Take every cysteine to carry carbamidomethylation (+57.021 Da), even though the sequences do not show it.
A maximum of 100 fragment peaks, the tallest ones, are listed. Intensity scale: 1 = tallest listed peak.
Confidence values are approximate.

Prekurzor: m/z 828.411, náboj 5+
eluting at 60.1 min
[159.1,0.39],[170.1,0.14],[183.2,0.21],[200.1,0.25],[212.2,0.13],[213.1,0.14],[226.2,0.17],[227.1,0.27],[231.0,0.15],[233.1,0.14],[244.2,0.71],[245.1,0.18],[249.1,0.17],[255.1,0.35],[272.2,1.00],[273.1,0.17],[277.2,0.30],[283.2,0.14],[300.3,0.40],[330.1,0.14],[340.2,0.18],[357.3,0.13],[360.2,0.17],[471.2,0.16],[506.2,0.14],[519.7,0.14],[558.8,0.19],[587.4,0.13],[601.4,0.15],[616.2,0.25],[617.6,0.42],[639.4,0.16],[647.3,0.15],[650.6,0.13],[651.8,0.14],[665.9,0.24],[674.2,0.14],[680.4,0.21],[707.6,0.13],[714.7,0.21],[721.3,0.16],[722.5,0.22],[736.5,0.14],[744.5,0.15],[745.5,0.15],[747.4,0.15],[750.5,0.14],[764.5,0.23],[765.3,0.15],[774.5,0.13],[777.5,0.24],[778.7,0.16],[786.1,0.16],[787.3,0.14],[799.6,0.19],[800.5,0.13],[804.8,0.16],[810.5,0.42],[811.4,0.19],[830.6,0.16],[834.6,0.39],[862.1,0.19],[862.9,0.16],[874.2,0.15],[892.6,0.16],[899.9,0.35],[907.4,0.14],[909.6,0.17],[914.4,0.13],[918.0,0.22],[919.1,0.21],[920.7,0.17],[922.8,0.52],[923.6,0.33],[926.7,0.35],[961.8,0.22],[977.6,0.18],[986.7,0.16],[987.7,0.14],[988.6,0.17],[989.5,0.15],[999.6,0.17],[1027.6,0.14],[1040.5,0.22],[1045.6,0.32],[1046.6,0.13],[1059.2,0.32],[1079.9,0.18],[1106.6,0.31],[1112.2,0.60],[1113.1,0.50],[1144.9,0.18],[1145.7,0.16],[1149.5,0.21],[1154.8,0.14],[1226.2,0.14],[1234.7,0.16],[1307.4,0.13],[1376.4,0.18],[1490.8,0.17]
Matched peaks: y2 +PK 244.2 | y3 +L 357.3 | y6 +PPE 680.4 | y7 +P 777.5 | y8 +G 834.6 | y10 +PG 988.6 | y11 +G 1045.6 | y17++ 874.2 | y18++ +P 922.8 | y19++ +K 986.7 | y24++ 1307.4 | y30+++ 1112.2 | b2 +WL 300.3 | y2-H2O 226.2 | a2 272.2 | W immonium 159.1 | y11 13C 1046.6
Putative peptide: WLFETQPLEMIHQQEQQKPEEEEGKGPGGPPPELPK (0.99)
Modified residues: none | Molecular formula: C185H281N47O59S | Theoretical neutral mass: 4137.0153 Da | Intensity explained: 27% | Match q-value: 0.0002 | Protein match: Xin actin-binding repeat-containing protein 1 (Xirp1, O70373) | Location: 556-591 | Species: Mus musculus | Measured neutral mass: 4137.019 Da | Order not fixed by the main ion series: W1-L2, F3-Q6, P7-H12, Q13-Q17, E20-K25, P27-G28, P31-E33, P35-K36

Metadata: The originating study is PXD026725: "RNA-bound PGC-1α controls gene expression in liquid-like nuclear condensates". Sample origin: Mus musculus. Digestion: trypsin. Expect fragment mass errors of up to 0.5 m/z.